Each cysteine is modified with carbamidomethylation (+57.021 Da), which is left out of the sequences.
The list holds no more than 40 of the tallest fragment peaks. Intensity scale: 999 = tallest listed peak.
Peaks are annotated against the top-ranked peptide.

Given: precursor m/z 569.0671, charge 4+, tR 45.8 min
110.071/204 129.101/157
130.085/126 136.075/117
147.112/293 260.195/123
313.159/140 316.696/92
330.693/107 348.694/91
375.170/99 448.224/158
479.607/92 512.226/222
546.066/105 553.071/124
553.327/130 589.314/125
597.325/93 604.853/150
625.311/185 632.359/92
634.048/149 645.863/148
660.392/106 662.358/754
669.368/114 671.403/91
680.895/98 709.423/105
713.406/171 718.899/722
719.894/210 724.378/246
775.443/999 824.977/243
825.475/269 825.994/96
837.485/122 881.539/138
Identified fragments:
147.112 y1
260.195 y2
604.853 y9 2+
662.358 y10 2+
718.899 y11 2+
479.607 y11 3+
775.443 y12 2+
824.977 y13 2+
671.403 y16 3+
709.423 y17 3+
375.170 b3
512.226 b4
625.311 b5
313.159 b5 2+
724.378 b6
129.101 y1-H2O
130.085 y1-NH3
553.071 p-CH4SO 4+
110.071 imm H
136.075 imm Y
553.327 p-CH4SO 4+ M+1
825.475 y13 2+ M+1
Rank 1: M[Oxidation]NLHLVLIDELHRHLYIK, 99%
Chemical formula: C104H169N29O26S | Error: -5.3 ppm | Bond coverage: 11 of 17 | Protein: Exocyst complex component 4 (EXOC4, Q96A65) | Location: 186-203 | Organism: Homo sapiens | Measured neutral mass: 2272.239 Da | Order not fixed by the main ion series: E10-Y16

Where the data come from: Sampled organism(s): Homo sapiens. The enzyme used for digestion was trypsin. Fragmentation was done with HCD.